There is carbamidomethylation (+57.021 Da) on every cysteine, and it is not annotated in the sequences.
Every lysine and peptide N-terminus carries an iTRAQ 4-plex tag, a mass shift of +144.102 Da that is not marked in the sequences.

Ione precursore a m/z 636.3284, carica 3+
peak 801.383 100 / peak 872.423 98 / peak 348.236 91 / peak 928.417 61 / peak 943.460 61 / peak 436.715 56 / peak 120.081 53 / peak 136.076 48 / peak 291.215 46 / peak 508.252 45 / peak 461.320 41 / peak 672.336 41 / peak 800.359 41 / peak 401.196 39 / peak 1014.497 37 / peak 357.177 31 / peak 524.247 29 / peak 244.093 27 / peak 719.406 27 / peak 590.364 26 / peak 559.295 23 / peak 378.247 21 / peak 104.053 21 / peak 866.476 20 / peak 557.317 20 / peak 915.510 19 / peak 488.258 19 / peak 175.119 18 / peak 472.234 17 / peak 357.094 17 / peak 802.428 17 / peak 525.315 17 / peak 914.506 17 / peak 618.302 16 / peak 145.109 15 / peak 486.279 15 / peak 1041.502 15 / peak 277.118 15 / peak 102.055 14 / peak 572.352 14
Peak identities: 291.215 y(1), 348.236 y(2), 461.320 y(3), 590.364 y(4), 719.406 y(5), 866.476 y(6), 508.252 b(3), 800.359 b(5), 928.417 b(6), 1041.502 b(7), 572.352 y(4)-H2O, 102.055 Imm-E, 120.081 Imm-F, 136.076 Imm-Y, 145.109 tag ion
Best hit: FTDEYQLFEELGK
Assignment confidence: 99%
Chemical formula: C83[13C]6H131N17[15N]2O27 | Matched intensity: 41% | Bonds covered: 9 of 12 | Protein match: Calcium/calmodulin-dependent protein kinase type II subunit delta (Camk2d, Q6PHZ2)

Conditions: Sample: Mus musculus. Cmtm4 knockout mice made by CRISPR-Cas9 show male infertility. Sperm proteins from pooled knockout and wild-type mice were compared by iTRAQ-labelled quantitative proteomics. Sample conditions: material: sperm; itraq mix: Cmtm4 knockout and wild type. Digestion was done with trypsin. The mass spectrometer was Q Exactive.